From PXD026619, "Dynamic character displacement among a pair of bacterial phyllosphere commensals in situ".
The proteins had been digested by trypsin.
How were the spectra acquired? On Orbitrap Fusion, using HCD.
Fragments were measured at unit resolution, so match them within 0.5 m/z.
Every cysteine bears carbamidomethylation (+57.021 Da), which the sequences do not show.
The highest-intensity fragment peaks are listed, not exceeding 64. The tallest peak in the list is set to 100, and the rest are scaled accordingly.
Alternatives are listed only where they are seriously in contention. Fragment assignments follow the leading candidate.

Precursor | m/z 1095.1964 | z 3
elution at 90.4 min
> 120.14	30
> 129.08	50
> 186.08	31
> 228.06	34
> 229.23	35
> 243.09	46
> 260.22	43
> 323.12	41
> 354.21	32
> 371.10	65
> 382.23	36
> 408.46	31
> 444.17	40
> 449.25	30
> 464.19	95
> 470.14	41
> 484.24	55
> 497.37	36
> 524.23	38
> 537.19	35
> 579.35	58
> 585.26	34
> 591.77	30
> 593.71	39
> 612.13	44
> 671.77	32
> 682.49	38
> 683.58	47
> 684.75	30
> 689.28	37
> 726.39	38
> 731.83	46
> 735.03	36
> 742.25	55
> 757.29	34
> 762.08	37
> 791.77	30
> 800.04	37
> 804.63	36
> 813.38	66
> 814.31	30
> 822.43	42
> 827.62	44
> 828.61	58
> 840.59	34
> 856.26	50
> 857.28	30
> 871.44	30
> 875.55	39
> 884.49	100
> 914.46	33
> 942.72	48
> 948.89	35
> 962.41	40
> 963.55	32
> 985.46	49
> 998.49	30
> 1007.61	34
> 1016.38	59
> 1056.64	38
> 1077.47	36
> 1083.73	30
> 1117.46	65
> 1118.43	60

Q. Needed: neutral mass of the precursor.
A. 3282.567 Da, obtained as 3 × (m/z − 1.00728).

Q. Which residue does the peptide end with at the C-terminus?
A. K (lysine).

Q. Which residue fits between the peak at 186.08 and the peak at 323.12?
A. A gap of 137.04 fits histidine (H), residue mass 137.06.

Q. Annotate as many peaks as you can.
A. 120.14 -> Imm-F | 129.08 -> y1-H2O | 186.08 -> b2 | 260.22 -> y2 | 323.12 -> b3 | 464.19 -> y4 | 537.19 -> b5 | 579.35 -> y5 | 742.25 -> y6 | 813.38 -> b7 | 814.31 -> b7 iso1 | 856.26 -> y7 | 857.28 -> y7 iso1 | 884.49 -> b18++ | 948.89 -> b20++ | 985.46 -> b9 | 998.49 -> y8-H2O | 1016.38 -> y8 | 1083.73 -> b23++ | 1117.46 -> y9

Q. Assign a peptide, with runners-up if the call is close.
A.
  ANHLTYLGDAEVGAGANIGAGTITCNYDGFLK, 99%

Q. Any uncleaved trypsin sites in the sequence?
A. The peptide contains none.

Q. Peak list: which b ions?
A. b2, b3, b5, b7, b9, b18, b20 and b23.

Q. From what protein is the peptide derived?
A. Bifunctional protein GlmU (glmU, A0ABU5LKS4, Sphingomonas sanguinis), residues 347 to 378.

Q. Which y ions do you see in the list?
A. y2, y4, y5, y6, y7, y8 and y9.